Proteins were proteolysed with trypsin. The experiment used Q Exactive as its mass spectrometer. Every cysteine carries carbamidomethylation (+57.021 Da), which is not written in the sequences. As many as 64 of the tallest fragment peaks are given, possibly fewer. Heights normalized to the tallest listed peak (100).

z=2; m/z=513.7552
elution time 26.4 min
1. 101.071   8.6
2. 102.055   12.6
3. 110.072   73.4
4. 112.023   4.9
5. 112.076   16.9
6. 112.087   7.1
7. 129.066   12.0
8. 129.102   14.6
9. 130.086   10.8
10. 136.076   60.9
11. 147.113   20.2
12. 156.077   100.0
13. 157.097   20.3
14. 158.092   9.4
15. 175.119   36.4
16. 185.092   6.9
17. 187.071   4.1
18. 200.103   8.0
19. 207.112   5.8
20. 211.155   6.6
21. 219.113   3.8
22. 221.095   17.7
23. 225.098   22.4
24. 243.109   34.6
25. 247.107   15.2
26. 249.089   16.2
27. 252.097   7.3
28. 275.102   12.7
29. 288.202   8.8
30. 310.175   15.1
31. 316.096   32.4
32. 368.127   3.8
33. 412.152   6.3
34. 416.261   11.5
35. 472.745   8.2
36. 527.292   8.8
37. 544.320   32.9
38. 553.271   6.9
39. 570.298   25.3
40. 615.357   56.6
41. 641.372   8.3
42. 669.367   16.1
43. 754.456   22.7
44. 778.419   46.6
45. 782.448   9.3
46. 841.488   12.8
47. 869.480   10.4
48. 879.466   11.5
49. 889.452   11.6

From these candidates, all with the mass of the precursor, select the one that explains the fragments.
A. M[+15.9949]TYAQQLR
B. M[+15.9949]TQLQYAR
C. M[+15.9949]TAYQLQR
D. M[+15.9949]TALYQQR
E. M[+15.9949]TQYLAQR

Option A: M[+15.9949]TYAQQLR. Matched b and y ions per candidate: 9 for A, 4 for B, 6 for C, 4 for D and 4 for E.

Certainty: very high
Explained peaks: Q immonium 101.071; R-NH3 immonium 112.087; Y immonium 136.076; y1-NH3 158.092; y1 175.119; b2-CH4SO 185.092; a2 221.095; b2 249.089; y2 288.202; b3 412.152; y3 416.261; y4-NH3 527.292; y4 544.320; y5 615.357; y6 778.419; y7 879.466